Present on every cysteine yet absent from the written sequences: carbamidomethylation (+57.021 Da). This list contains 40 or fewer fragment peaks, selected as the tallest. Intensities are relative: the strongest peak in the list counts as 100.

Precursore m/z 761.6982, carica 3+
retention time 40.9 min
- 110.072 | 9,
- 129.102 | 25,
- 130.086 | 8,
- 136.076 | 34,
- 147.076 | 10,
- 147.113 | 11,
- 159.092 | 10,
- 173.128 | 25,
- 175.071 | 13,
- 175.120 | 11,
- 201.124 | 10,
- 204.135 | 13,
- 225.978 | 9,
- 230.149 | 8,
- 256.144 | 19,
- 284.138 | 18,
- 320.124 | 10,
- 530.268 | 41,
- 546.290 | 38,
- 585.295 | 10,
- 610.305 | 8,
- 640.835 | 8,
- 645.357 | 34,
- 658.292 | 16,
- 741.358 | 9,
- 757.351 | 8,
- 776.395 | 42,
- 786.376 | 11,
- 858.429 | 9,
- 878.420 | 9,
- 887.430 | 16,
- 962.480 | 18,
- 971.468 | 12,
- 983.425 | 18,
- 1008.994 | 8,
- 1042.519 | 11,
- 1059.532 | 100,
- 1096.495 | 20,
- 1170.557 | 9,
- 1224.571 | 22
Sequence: SSYTKPM(ox)DGLQPWMVGGEVGK
Assignment confidence: near certain
Not ruled out: none found
Modifications: oxidation on M7; Molecular formula: C100H155N25O32S2; Precursor error: +0.7 ppm; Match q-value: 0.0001; Organism: Scophthalmus maximus; Observed mass: 2282.073 Da
Annotated peaks:
129.10 → y1-18
130.09 → y1-17
136.08 → imm(Y)
147.08 → a2
147.11 → y1
159.09 → imm(W)
175.07 → b2
204.14 → y2
230.15 → int TK
284.14 → b5^2
320.12 → b3-18
530.27 → y10^2
546.29 → y6
585.30 → y11-18^2
645.36 → y7
658.29 → int PM(ox)DGLQ
776.40 → y8
962.48 → y9
983.43 → b9
1042.52 → y10-17
1059.53 → y10
1096.50 → b10
1170.56 → y11-17
1224.57 → b11

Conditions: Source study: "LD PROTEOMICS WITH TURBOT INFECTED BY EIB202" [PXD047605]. Material from Scophthalmus maximus was analysed. Liver homogenised in sucrose buffer, lipid droplets purified by ultracentrifugation and washing, proteins extracted; 4D label-free LC-MS/MS on Q Exactive HF. Sample details: material: liver lipid droplets; time: 48 hours post-injection; treatment: PBS injection (control). The enzyme used for digestion was trypsin. MS/MS on Q Exactive HF, fragmentation by HCD.